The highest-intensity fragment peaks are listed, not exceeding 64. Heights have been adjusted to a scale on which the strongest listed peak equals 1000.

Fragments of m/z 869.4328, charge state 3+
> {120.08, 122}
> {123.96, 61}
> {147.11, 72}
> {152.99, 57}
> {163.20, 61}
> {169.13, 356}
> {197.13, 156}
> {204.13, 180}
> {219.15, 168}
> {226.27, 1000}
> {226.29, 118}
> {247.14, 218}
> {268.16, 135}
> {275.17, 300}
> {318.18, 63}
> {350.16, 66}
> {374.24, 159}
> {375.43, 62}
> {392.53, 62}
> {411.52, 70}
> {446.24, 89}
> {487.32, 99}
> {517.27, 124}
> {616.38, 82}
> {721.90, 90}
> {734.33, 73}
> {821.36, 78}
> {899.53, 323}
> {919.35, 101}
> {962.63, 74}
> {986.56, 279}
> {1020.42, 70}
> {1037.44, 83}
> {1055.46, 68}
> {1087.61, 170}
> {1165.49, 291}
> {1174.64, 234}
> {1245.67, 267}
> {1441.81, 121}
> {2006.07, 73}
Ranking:
- FVAQAC[Carbamidomethyl]GSSEQPVASTSGQVQLVAGK	confident, 99%
Elemental formula: C110H180N32O39S | Precursor mass error: -1.6 ppm | Bond coverage: 18 of 25 | From protein: tRNA-binding domain-containing protein (CHLRE_03g145967v5, A0A2K3DVD7) | Protein positions: 12-37 | Protein's organism: Chlamydomonas reinhardtii
Annotated peaks: 120.08: immonium F, 147.11: y_1, 169.13: internal PV-CO, 197.13: internal PV, 204.13: y_2, 219.15: a_2, 247.14: b_2, 268.16: internal PVA, 275.17: y_3, 318.18: b_3, 374.24: y_4, 446.24: b_4, 487.32: y_5, 517.27: b_5, 734.33: b_7, 821.36: b_8, 899.53: y_9, 986.56: y_10, 1037.44: b_10, 1087.61: y_11, 1165.49: b_11, 1174.64: y_12, 1245.67: y_13, 1441.81: y_15

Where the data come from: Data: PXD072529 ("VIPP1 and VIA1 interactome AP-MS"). Organisms in this study: Synechocystis sp. PCC 6803 and Chlamydomonas reinhardtii. For digestion, trypsin was used. Note that fragmentation was by HCD.